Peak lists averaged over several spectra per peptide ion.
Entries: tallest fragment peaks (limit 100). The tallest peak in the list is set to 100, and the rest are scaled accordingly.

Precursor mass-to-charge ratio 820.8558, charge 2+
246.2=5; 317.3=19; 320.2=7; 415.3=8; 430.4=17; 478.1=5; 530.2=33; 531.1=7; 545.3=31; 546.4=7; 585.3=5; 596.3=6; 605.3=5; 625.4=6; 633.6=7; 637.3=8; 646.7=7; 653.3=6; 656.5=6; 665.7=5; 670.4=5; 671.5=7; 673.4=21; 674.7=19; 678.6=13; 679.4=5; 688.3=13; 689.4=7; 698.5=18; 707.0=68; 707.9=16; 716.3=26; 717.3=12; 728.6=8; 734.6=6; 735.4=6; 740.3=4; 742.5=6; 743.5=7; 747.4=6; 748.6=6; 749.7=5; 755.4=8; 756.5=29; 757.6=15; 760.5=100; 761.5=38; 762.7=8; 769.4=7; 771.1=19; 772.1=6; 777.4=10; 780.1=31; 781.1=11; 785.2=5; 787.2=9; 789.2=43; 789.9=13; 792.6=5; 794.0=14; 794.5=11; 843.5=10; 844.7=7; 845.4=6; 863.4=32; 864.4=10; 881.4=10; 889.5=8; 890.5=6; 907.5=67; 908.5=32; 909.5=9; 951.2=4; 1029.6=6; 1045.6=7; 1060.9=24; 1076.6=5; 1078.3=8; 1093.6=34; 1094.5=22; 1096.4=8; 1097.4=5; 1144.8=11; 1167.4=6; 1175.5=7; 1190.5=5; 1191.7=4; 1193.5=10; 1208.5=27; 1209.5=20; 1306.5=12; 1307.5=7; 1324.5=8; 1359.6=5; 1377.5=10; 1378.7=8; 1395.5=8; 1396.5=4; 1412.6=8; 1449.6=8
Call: EVGM[Oxidation]DWM[Oxidation]SQDLAAR
Estimated confidence: 0.99
Mods: oxidation on M4 and oxidation on M7; Formula: C67H105N19O25S2; Share of listed intensity explained: 58%; Order not fixed by the main ion series: A13-R14
Ions assigned: 246.2 [y2]; 317.3 [y3]; 430.4 [y4]; 545.3 [y5]; 673.4 [y6]; 760.5 [y7]; 907.5 [y8]; 1093.6 [y9]; 1208.5 [y10]; 678.6 [y11²⁺]; 1412.6 [y12]; 707.0 [y12²⁺]; 756.5 [y13²⁺]; 881.4 [b7]; 1096.4 [b9]; 1324.5 [b11]; 656.5 [y6-NH3]; 742.5 [y7-H2O]; 743.5 [y7-NH3]; 889.5 [y8-H2O]; 1076.6 [y9-NH3]; 1190.5 [y10-H2O]; 415.3 [b4-H2O]; 530.2 [b5-H2O]; 716.3 [b6-H2O]; 863.4 [b7-H2O]; 1193.5 [b10-H2O]; 1306.5 [b11-H2O]; 1449.6 [b13-NH3]; 531.1 [b5-H2O+i]; 546.4 [y5+i]; 717.3 [b6-H2O+i]; 761.5 [y7+i]; 864.4 [b7-H2O+i]; 908.5 [y8+i]; 1094.5 [y9+i]; 1097.4 [b9+i]; 1191.7 [y10-H2O+i]; 1209.5 [y10+i]

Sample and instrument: The sample derives from Escherichia coli. These are CID spectra. Low-resolution MS/MS; allow 0.5 m/z on fragment masses.